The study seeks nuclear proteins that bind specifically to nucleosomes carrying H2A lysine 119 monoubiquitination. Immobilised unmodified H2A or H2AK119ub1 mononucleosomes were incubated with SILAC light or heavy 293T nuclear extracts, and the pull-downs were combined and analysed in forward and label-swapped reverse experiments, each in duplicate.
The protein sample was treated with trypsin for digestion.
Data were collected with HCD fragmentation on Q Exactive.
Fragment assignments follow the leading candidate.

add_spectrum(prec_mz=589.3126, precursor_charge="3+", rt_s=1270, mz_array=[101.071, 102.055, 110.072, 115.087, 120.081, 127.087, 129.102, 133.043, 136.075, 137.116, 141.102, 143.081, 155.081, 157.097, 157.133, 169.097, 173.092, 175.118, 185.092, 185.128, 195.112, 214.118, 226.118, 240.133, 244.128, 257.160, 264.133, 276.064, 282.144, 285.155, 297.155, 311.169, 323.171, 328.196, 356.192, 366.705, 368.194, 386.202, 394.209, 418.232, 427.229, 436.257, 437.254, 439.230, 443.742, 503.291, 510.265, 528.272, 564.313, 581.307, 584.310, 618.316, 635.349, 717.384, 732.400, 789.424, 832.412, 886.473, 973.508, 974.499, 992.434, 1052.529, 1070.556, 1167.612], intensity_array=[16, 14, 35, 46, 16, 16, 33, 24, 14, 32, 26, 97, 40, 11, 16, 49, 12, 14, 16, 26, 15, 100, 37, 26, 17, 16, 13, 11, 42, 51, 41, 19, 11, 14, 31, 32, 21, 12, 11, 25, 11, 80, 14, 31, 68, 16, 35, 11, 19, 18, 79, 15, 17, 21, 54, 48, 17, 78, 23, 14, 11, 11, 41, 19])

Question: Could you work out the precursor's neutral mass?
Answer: 1764.916 Da, which is the difference m/z − 1.00728 multiplied by 3.

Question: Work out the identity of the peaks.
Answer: 185.128 = y1 +R(+10.01), 436.257 = y4 +PGP, 564.313 = y5 +Q, 635.349 = y6 +A, 732.400 = y7 +P, 366.705 = y7^2, 789.424 = y8 +G, 886.473 = y9 +P, 443.742 = y9^2, 973.508 = y10 +S, 1070.556 = y11 +P, 1167.612 = y12 +P, 584.310 = y12^2, 143.081 = b2 +AA, 214.118 = b3 +A, 285.155 = b4 +A, 356.192 = b5 +A, 427.229 = b6 +A, 528.272 = b7 +T, 510.265 = b7-H2O, 581.307 = b8-H2O, 115.087 = a2, 257.160 = a4, 328.196 = a5, 127.087 = int(PG-CO), 141.102 = int(AP-CO), 155.081 = int(PG), 157.097 = int(PS-CO), 169.097 = int(AP), 173.092 = int(AT), 185.092 = int(PS), 195.112 = int(PP), 226.118 = int(QP), 244.128 = int(AAT), 264.133 = int(PPS-H2O), 282.144 = int(PPS), 297.155 = int(PAQ), 323.171 = int(PGPA), 394.209 = int(PAQP), 101.071 = immonium Q

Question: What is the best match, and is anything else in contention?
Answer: AAAAAATAPPSPGPAQPGPR(+10.01)
Probability: 99%

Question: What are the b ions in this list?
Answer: b2, b3, b4, b5, b6 and b7.

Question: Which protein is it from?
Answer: Sterile alpha motif domain-containing protein 1 (SAMD1, Q6SPF0), residues 151 to 170.